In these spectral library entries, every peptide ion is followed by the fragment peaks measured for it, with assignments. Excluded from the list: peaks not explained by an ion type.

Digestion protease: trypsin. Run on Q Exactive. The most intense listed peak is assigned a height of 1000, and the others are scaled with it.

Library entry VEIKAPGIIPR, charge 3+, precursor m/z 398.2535
155.082 / 59 "internal PG"
158.092 / 43 "y1-17"
169.097 / 30 "internal AP"
171.113 / 39 "internal GI"
175.119 / 282 "y1"
200.140 / 56 "internal KA"
201.124 / 317 "a2"
226.120 / 13 "internal APG"
229.118 / 178 "b2"
242.187 / 126 "internal IK"
254.161 / 15 "y2-18"
255.146 / 128 "y2-17"
268.166 / 91 "internal PGI"
272.172 / 474 "y2"
313.224 / 76 "internal IKA"
326.711 / 122 "y6^2"
339.202 / 40 "b7-18^2"
354.214 / 33 "internal KAPG"
368.231 / 13 "y3-17"
371.230 / 15 "internal EIK"
381.249 / 18 "internal PGII"
385.256 / 252 "y3"
426.274 / 40 "y8^2"
442.267 / 81 "internal EIKA"
498.341 / 71 "y4"
523.322 / 16 "b5-18"
541.333 / 71 "b5"
555.363 / 259 "y5"
652.414 / 1000 "y6"
677.404 / 14 "b7-18"
695.407 / 74 "b7"
723.451 / 484 "y7"
808.493 / 40 "b8"
851.546 / 105 "y8"
Confidence: very strong

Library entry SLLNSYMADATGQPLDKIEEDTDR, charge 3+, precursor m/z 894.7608
173.129 / 1000 "a2"
175.119 / 422 "y1"
183.113 / 100 "b2-18"
183.150 / 94 "internal PL-28"
200.140 / 90 "internal LN-28"
201.124 / 857 "b2"
202.083 / 115 "internal NS"
211.143 / 78 "internal PL"
215.139 / 108 "internal IE-28"
228.135 / 310 "internal LN"
229.118 / 90 "internal LD"
243.133 / 97 "internal IE"
295.112 / 81 "internal YM"
297.155 / 73 "internal LNS-18"
314.208 / 193 "b3"
315.164 / 105 "internal LNS"
365.147 / 146 "internal NSY"
391.195 / 280 "y3"
454.264 / 71 "internal PLDK"
506.220 / 138 "y4"
515.277 / 74 "b5"
635.258 / 105 "y5"
665.830 / 134 "y11^2"
666.332 / 166 "y11^2 13C"
721.346 / 92 "y12-17^2"
758.370 / 105 "y13^2"
764.303 / 185 "y6"
808.892 / 124 "y14^2"
844.411 / 195 "y15^2"
877.385 / 178 "y7"
901.925 / 185 "y16^2"
937.444 / 329 "y17^2"
1002.966 / 303 "y18^2"
1005.485 / 270 "y8"
1084.500 / 160 "y19^2"
1085.000 / 278 "y19^2 13C"
1120.511 / 164 "y9"
1128.012 / 221 "y20^2"
1137.548 / 451 "b21-18^2"
1176.516 / 154 "y21-17^2"
1185.039 / 221 "y21^2"
1233.060 / 76 "y22-17^2"
1233.582 / 115 "y10"
1241.587 / 133 "y22^2"
1330.653 / 818 "y11"
1515.727 / 191 "y13"
1616.764 / 113 "y14"
1687.815 / 94 "y15"
Confidence: very strong